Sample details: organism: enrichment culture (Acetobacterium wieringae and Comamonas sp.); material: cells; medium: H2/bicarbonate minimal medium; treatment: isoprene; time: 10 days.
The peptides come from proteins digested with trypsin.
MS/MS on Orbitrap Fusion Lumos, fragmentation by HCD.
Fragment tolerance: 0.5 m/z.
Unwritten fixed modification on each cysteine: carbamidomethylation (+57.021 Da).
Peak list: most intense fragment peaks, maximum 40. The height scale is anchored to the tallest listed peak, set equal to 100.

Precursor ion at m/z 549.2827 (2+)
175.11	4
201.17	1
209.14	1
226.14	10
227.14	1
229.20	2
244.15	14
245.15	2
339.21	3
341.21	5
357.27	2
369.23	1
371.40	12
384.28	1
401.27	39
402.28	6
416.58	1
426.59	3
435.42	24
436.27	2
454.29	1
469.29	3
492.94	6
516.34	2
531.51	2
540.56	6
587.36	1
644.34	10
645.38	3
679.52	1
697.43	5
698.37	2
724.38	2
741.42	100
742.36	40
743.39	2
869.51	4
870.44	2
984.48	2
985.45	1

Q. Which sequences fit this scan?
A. IDKPGADPER (near certain, 99%)

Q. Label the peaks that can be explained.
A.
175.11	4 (y1)
201.17	1 (a2)
209.14	1 (?)
226.14	10 (?)
227.14	1 (?)
229.20	2 (b2)
244.15	14 (?)
245.15	2 (?)
339.21	3 (b3-H2O)
341.21	5 (?)
357.27	2 (b3)
369.23	1 (?)
371.40	12 (y7++)
384.28	1 (?)
401.27	39 (y3)
402.28	6 (y3 isotope)
416.58	1 (?)
426.59	3 (?)
435.42	24 (y8++)
436.27	2 (?)
454.29	1 (b4)
469.29	3 (?)
492.94	6 (y9++)
516.34	2 (y4)
531.51	2 (?)
540.56	6 (parent-H2O++)
587.36	1 (?)
644.34	10 (y6)
645.38	3 (y6 isotope)
679.52	1 (?)
697.43	5 (b7)
698.37	2 (b7 isotope)
724.38	2 (y7-NH3)
741.42	100 (y7)
742.36	40 (y7 isotope)
743.39	2 (?)
869.51	4 (y8)
870.44	2 (y8 isotope)
984.48	2 (y9)
985.45	1 (y9 isotope)

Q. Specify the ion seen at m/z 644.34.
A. The signal at m/z 644.34 is annotated y6: the last 6 residues (GADPER), charge 1+.